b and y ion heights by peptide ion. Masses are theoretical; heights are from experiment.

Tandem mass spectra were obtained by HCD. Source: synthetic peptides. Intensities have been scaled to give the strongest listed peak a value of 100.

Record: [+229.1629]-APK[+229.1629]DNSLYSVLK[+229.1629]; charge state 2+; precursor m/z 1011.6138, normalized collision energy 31
301.207 = 25 b1
376.276 = 29 y1
489.360 = 18 y2
588.428 = 5 y3
674.387 = 4 b8 2+
675.460 = 10 y4
717.903 = 7 b9 2+
755.518 = 3 b3
767.438 = 8 b10 2+
823.980 = 9 b11 2+
838.524 = 7 y5
861.514 = 100 y11 2+
870.545 = 29 b4
951.608 = 4 y6
984.588 = 3 b5
1038.640 = 3 y7
1152.683 = 26 y8
1184.704 = 5 b7
1267.710 = 6 y9
1347.767 = 7 b8
1533.868 = 7 b10
1646.952 = 7 b11
1722.020 = 10 y11

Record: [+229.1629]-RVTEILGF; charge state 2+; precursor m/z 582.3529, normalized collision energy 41
166.086 = 38 y1
223.108 = 23 y2
358.219 = 100 b4 2+
386.271 = 9 b1
414.761 = 21 b5 2+
471.303 = 14 b6 2+
499.813 = 5 b7 2+
586.387 = 7 b3
715.430 = 87 b4
828.514 = 26 b5
941.598 = 3 b6
998.620 = 3 b7

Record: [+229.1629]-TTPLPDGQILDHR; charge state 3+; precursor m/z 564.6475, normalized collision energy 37
175.119 = 17 y1
270.648 = 2 y4 2+
312.178 = 92 y2
327.190 = 1 y5 2+
331.218 = 9 b1
419.730 = 2 y7 2+
427.205 = 8 y3
432.266 = 100 b2
525.770 = 4 y9 2+
529.318 = 3 b3
540.289 = 17 y4
642.402 = 60 b4
653.373 = 13 y5
781.432 = 3 y6
838.453 = 16 y7
854.482 = 5 b6
911.504 = 3 b7
953.480 = 12 y8
1039.562 = 5 b8
1050.533 = 15 y9

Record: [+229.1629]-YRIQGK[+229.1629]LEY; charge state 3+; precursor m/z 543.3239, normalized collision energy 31
182.081 = 82 y1
275.171 = 64 b2 2+
311.124 = 18 y2
331.713 = 9 b3 2+
393.234 = 27 b1
395.742 = 36 b4 2+
424.253 = 18 b5 2+
549.335 = 9 b2
602.882 = 18 b6 2+
618.369 = 36 y8 2+
659.424 = 18 b7 2+
662.419 = 27 b3
723.945 = 27 b8 2+
781.466 = 18 y4
838.487 = 100 y5
847.499 = 18 b5
966.546 = 27 y6
1079.630 = 27 y7

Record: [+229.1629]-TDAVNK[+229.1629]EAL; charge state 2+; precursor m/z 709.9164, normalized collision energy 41
331.218 = 14 b1
446.245 = 100 b2
517.282 = 58 b3
544.329 = 9 b6 2+
608.851 = 20 b7 2+
616.350 = 34 b4
644.369 = 8 b8 2+
689.440 = 19 y4
730.393 = 29 b5
803.482 = 24 y5
902.551 = 15 y6
973.588 = 22 y7
1088.615 = 10 y8

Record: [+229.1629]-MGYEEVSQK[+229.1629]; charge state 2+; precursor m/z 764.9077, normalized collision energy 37
361.211 = 78 b1
376.276 = 89 y1
418.232 = 52 b2
504.334 = 40 y2
581.295 = 38 b3
591.366 = 100 y3
690.435 = 43 y4
710.338 = 56 b4
819.477 = 28 y5
839.381 = 89 b5
938.449 = 40 b6
948.520 = 19 y6
1025.481 = 19 b7
1111.583 = 9 y7
1153.540 = 13 b8
1168.605 = 34 y8

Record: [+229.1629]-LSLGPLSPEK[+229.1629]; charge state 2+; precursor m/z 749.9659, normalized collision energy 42
343.254 = 66 b1
376.276 = 59 y1
430.286 = 100 b2
450.274 = 2 y6 2+
505.318 = 9 y2
543.370 = 34 b3
600.392 = 55 b4
602.371 = 99 y3
689.403 = 48 y4
697.445 = 7 b5
802.487 = 5 y5
810.529 = 18 b6
897.561 = 17 b7
899.540 = 21 y6
956.561 = 21 y7
1069.646 = 5 y8
1123.656 = 2 b9
1156.677 = 7 y9